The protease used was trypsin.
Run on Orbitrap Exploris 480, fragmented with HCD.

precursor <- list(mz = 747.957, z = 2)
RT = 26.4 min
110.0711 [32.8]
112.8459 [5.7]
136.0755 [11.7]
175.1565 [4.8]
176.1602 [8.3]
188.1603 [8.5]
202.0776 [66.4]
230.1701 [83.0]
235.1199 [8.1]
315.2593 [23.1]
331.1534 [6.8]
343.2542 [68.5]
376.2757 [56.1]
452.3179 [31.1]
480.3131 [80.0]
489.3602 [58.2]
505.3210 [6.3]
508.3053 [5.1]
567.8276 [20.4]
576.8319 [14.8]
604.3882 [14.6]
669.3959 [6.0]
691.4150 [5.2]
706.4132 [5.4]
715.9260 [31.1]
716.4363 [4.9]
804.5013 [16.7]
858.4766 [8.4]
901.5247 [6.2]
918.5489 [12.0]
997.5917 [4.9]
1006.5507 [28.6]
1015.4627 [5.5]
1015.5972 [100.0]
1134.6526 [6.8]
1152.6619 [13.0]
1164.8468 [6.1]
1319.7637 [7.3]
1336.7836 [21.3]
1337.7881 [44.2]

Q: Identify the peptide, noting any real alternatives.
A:
1) [+229.1629]-LHPNSLDIK[+229.1629]: confident, 99%

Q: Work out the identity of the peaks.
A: 376.28 y1, 489.36 y2, 604.39 y3, 804.50 y5, 918.55 y6, 1015.60 y7, 508.31 y7²⁺, 1152.66 y8, 576.83 y8²⁺, 343.25 b1, 480.31 b2, 691.42 b4, 1006.55 b7, 901.52 y6-NH3, 997.59 y7-H2O, 1134.65 y8-H2O, 567.83 y8-H2O²⁺, 315.26 a1, 452.32 a2, 235.12 int HP, 110.07 imm H, 230.17 whole tag